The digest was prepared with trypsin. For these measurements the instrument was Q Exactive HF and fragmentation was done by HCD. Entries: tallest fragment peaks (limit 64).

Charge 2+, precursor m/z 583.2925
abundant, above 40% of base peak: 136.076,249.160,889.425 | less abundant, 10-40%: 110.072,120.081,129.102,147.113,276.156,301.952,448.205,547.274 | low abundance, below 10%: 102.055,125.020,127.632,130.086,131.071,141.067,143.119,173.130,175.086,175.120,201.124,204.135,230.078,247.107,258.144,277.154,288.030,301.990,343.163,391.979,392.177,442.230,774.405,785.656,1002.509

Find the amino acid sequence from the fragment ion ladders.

Neutral mass 1164.570 Da (precursor m/z 583.2925, 2+).

Starting from water plus a proton (19.018), the y series reads from the C-terminus:
y1 147.113: +128.095 = K
y2 276.156: +129.043 = E
y4 448.205: +172.049 = a gap that fits D + G (order open)
y5 547.274: +99.069 = V
y7 774.405: +227.131 = a gap that fits A + R, or L/I + N, or Q + V (order open)
y8 889.425: +115.020 = D
y9 1002.509: +113.084 = L/I
Difference between MH+ and the last y ion: 163.07 = Y

b series, read from the N-terminus, beginning at a proton (1.007):
b2 277.154: +276.147 = a gap that fits L/I + Y (order open)
b3 392.177: +115.023 = D

Putting the steps together: YLD(227.131 Da)V(172.049 Da)EK. This is not a full sequence. Leu and Ile weigh the same, so both are written L.

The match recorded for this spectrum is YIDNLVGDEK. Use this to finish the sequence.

The gap of 227.131 is NL, calculated 227.127.
The gap of 172.049 is GD, calculated 172.048.
Calculated mass 1164.566 Da; observed 1164.570 Da.

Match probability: 99%
Ion assignments: y1 (147.113); y2 (276.156); y4 (448.205); y5 (547.274); y7 (774.405); y8 (889.425); y9 (1002.509); b2 (277.154); b3 (392.177); y1-H2O (129.102); y1-NH3 (130.086); y2-H2O (258.144); a2 (249.160); int(DN) (230.078); int(IDN) (343.163); int(DNLV) (442.230); immonium E (102.055); immonium Y (136.076)